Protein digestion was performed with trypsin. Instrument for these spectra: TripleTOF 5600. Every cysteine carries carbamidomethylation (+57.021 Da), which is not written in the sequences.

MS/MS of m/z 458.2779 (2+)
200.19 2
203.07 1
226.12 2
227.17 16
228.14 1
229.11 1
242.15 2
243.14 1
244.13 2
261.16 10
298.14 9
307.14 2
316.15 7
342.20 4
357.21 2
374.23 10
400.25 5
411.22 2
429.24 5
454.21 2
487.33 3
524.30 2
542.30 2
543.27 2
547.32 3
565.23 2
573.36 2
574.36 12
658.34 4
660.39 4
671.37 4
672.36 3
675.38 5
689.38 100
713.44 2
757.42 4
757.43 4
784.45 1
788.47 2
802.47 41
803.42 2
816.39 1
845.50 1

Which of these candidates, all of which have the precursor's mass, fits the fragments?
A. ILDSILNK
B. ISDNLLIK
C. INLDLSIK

A - ILDSILNK.

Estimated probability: 99%
Explained peaks: 261.16 (y2), 374.23 (y3), 487.33 (y4), 574.36 (y5), 689.38 (y6), 802.47 (y7), 227.17 (b2), 342.20 (b3), 429.24 (b4), 244.13 (y2-17), 357.21 (y3-17), 671.37 (y6-18), 672.36 (y6-17), 784.45 (y7-18), 411.22 (b4-18), 524.30 (b5-18), 203.07 (internal-DS)